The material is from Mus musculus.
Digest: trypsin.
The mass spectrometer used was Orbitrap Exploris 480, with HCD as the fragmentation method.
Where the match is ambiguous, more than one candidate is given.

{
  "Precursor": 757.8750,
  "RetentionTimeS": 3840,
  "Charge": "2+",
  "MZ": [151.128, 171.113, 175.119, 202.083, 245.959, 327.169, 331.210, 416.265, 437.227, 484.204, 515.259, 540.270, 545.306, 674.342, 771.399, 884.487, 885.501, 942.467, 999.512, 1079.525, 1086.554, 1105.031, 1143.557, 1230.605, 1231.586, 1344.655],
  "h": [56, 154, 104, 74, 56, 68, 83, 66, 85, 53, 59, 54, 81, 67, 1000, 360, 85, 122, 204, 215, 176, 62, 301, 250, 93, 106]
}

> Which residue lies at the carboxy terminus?
Arginine, R.

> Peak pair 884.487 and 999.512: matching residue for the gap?
The residue mass of aspartate (D) is 115.027, which matches the gap of 115.025.

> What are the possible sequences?
GINSGSDLPEEQLR 99%

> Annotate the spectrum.
175.119 = y1; 416.265 = y3; 545.306 = y4; 674.342 = y5; 771.399 = y6; 884.487 = y7; 999.512 = y8; 1086.554 = y9; 1143.557 = y10; 1230.605 = y11; 1344.655 = y12; 171.113 = b2; 202.083 = internal NS; 484.204 = internal PEEQ

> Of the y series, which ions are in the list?
y1, y3, y4, y5, y6, y7, y8, y9, y10, y11 and y12.

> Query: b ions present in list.
b2.

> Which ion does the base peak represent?
m/z 771.399 corresponds to y6, i.e. the last 6 residues (PEEQLR), charge 1+.

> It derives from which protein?
Cytohesin-4 (Cyth4, Q80YW0), residues 219 to 232.